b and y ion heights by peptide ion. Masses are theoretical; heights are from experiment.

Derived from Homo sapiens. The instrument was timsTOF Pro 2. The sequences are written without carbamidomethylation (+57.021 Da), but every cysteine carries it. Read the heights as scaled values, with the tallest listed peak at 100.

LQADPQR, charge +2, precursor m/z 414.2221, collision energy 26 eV
242.15	14	b2
303.18	8	y2
400.23	100	y3
428.21	8	b4
515.26	19	y4
586.29	41	y5
714.35	32	y6

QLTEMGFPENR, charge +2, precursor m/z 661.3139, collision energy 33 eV
242.15	17	b2
289.16	13	y2
343.20	23	b3
418.20	27	y3
472.24	26	b4
515.26	87	y4
603.28	36	b5
660.30	13	b6
662.33	23	y5
719.35	100	y6
807.37	5	b7
850.39	54	y7
979.43	49	y8
1080.48	20	y9
1193.56	13	y10

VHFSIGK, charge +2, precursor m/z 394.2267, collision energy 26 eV
204.13	32	y2
237.13	25	b2
317.22	28	y3
384.20	34	b3
404.25	38	y4
471.24	22	b4
551.32	100	y5
641.34	5	b6
688.38	34	y6

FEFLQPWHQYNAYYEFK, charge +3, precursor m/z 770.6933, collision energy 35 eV
277.12	49	b2
294.18	20	y2
423.22	30	y3
424.19	58	b3
537.27	25	b4
543.26	14	b8++
549.25	10	y8++
586.29	37	y4
613.28	9	y9++
665.33	27	b5
681.81	35	y10++
688.82	48	b10++
749.35	36	y5
774.85	50	y11++
820.39	23	y6
823.38	100	y12++
862.90	42	b13++
887.40	23	y13++
934.43	31	y7
943.95	47	y14++
944.43	38	b14++
1017.48	52	y15++
1082.00	42	y16++
1082.48	32	b16++

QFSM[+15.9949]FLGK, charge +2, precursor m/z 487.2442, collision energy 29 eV
204.13	46	y2
276.13	28	b2
317.22	100	y3
363.17	59	b3
464.29	53	y4
510.20	47	b4
611.32	69	y5
657.27	59	b5
698.35	93	y6
845.42	11	y7

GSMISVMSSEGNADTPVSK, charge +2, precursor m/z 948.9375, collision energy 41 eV
276.10	46	b3
389.19	40	b4
430.27	100	y4
476.22	33	b5
531.31	40	y5
575.29	22	b6
646.34	40	y6
706.33	14	b7
717.38	60	y7
793.36	37	b8
831.42	11	y8
880.39	44	b9
888.44	19	y9
1009.43	33	b10
1017.48	43	y10
1104.52	30	y11
1191.55	20	y12
1251.53	25	b13
1366.56	10	b14

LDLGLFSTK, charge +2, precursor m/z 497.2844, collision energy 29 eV
229.12	31	b2
248.16	48	y2
335.19	60	y3
342.20	38	b3
399.22	20	b4
482.26	7	y4
512.31	15	b5
595.34	21	y5
652.37	100	y6
765.45	48	y7
880.48	76	y8

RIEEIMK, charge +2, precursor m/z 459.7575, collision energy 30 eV
278.15	8	y2
391.24	6	y3
399.24	24	b3
520.28	6	y4
528.28	100	b4
641.36	49	b5
649.32	7	y5
762.41	4	y6
772.40	9	b6

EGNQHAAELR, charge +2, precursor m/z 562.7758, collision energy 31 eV
288.20	96	y2
301.11	100	b3
417.25	48	y3
488.28	63	y4
559.32	73	y5
566.23	25	b5
637.27	23	b6
696.38	51	y6
708.31	49	b7
824.44	25	y7
837.35	26	b8

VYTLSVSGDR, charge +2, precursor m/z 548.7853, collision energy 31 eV
263.14	44	b2
347.17	29	y3
364.19	41	b3
434.20	39	y4
533.27	36	y5
564.30	18	b5
620.30	68	y6
733.38	42	y7
834.43	100	y8
997.49	12	y9

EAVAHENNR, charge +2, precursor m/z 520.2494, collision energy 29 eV
300.16	39	b3
403.20	49	y3
508.25	14	b5
532.25	35	y4
637.29	42	b6
669.31	97	y5
740.34	100	y6
839.41	83	y7